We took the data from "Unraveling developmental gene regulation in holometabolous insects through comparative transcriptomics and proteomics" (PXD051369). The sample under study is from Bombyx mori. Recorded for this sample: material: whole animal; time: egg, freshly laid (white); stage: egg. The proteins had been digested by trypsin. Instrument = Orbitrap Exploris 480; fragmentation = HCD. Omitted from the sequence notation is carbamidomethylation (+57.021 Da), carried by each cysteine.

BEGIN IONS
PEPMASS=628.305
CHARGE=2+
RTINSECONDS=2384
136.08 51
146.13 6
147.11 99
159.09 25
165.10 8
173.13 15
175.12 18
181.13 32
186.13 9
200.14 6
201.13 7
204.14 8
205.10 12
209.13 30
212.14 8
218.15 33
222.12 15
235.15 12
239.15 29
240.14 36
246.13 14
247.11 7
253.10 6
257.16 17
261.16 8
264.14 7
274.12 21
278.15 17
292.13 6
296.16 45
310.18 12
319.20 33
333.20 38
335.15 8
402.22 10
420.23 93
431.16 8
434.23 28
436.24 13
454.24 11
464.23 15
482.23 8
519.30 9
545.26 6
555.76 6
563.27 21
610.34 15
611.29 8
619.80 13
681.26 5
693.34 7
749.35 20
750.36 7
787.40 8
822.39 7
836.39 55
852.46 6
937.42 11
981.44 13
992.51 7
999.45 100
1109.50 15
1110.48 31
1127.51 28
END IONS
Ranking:
1. KQYSWEDTAK	0.99
Mods: none; Chemical formula: C56H82N14O19; Calculated mass: 1254.5881 Da; Backbone bonds with an ion: 9 of 9; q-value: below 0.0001; From protein: Cytochrome b5 (100127129, Q2F5S4); Location: 91-100; Protein's organism: Bombyx mori; Order not shown by the fragments: none
Annotated peaks: 136.08 is imm(Y), 147.11 is y1, 159.09 is imm(W), 200.14 is y2-H2O, 201.13 is y2-NH3, 218.15 is y2, 239.15 is b2-H2O, 240.14 is b2-NH3, 246.13 is internal SW-CO, 257.16 is b2, 264.14 is internal QY-CO, 274.12 is internal SW, 292.13 is internal QY, 319.20 is y3, 402.22 is b3-H2O, 420.23 is b3, 431.16 is internal WED, 434.23 is y4, 545.26 is y5-H2O, 563.27 is y5, 619.80 is precursor-NH3^2, 693.34 is b5, 749.35 is y6, 822.39 is b6, 836.39 is y7, 937.42 is b7, 981.44 is y8-H2O, 999.45 is y8, 1109.50 is b9, 1110.48 is y9-NH3, 1127.51 is y9